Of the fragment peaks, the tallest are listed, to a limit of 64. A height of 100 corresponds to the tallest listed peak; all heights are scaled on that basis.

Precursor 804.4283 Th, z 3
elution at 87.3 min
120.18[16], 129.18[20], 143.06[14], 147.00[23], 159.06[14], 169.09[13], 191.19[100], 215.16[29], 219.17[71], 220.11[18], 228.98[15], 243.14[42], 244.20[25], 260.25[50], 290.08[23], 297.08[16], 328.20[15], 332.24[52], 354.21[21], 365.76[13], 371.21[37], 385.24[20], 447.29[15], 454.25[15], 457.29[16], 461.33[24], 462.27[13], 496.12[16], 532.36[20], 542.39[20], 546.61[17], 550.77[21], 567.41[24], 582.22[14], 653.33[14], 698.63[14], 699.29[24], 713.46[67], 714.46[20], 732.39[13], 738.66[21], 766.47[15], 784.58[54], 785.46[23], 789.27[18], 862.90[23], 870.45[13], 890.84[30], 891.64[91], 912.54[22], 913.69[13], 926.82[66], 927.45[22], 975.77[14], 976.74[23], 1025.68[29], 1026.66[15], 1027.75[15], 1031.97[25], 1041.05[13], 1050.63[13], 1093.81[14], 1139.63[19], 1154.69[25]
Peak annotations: 260.25 = y2 +IK, 713.46 = y7, 784.58 = y8 +A, 912.54 = y9 +K, 1025.68 = y10 +L, 1154.69 = y11 +E, 699.29 = y13^2 +EL, 926.82 = y18^2, 219.17 = b2 +AF, 332.24 = b3 +I, 461.33 = b4 +E, 129.18 = y1-18, 766.47 = y8-18, 191.19 = a2, 532.36 = a5, 120.18 = immonium F, 714.46 = y7 isotope, 913.69 = y9 isotope, 1026.66 = y10 isotope
Proposed sequence: AFIEVAGPDDELELKAPAGVEIK (0.99)
Modified residues: none; Precursor error: -0.0 ppm; Bonds covered: 11 of 22; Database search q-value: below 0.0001; Organism: Mycolicibacterium smegmatis; Residues the ladder does not order: A1-F2, A6-D10, E11-L12, P17-E21, I22-K23

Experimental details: Derived from Mycolicibacterium smegmatis. The sample: material: whole cells; medium: Middlebrook 7H9; time: mid-exponential phase (OD600 0.8); genotype: wild type. Proteins were digested with trypsin. Measurements were performed with Orbitrap Fusion as the instrument. The fragment scans are low resolution (about ±0.5 m/z).